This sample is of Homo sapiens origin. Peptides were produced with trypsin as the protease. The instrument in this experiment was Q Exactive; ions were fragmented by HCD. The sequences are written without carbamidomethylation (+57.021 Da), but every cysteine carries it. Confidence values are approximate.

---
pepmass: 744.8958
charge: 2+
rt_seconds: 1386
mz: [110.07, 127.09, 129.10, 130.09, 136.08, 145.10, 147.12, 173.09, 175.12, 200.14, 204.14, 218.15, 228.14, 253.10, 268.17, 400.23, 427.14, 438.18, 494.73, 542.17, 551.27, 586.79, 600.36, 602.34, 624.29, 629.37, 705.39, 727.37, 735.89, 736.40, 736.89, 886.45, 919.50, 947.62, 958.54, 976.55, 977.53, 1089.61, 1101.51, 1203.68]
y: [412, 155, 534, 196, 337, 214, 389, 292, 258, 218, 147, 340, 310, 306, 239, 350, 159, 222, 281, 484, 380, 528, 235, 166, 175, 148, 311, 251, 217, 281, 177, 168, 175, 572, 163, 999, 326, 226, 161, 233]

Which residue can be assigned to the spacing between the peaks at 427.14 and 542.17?
The residue matching the gap of 115.03 is aspartate (D), residue mass 115.03.

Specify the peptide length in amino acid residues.
It has 13 residues.

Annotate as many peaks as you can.
y1 at 147.12, y2 at 218.15, y9 at 947.62, y11²⁺ at 600.36, b3 at 427.14, b4 at 542.17, b7²⁺ at 438.18, b8²⁺ at 494.73, b9 at 1101.51, b9²⁺ at 551.27, b10²⁺ at 586.79, y1-H2O at 129.10, y1-NH3 at 130.09, y2-H2O at 200.14, p-H2O²⁺ at 735.89, imm. H at 110.07, p-H2O²⁺ M+1 at 736.40

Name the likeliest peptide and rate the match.
CEHDPHVLLAVAK
Chance of being right: 0.99